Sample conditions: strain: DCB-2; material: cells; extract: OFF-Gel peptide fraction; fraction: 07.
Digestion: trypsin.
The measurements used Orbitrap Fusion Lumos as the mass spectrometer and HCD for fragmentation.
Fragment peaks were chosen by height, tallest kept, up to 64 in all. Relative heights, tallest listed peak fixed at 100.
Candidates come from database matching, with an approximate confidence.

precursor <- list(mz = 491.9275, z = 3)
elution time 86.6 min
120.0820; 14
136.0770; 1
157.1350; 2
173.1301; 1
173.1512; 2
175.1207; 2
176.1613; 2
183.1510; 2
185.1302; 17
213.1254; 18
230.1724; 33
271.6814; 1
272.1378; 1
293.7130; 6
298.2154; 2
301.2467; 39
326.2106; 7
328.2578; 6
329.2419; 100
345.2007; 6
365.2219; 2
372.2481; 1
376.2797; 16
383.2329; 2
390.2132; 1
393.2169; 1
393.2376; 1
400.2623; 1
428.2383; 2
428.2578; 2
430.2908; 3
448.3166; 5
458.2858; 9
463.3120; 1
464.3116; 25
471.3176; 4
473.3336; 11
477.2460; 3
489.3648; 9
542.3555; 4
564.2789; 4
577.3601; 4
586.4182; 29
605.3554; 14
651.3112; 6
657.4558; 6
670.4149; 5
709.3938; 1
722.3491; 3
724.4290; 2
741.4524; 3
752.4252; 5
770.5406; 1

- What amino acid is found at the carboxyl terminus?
  Arginine, R.

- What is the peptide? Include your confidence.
  [+229.1629]-DLFFASSSTNR, 0.99

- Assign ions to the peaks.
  {"y1": 175.1207, "y3": 390.2132, "y4": 477.2460, "y5": 564.2789, "y6": 651.3112, "y7": 722.3491, "b1": 345.2007, "b2": 458.2858, "b3": 605.3554, "b4": 752.4252, "y2-NH3": 272.1378, "a2": 430.2908, "a3": 577.3601, "a4": 724.4290, "immonium F": 120.0820, "cleaved tag": 230.1724}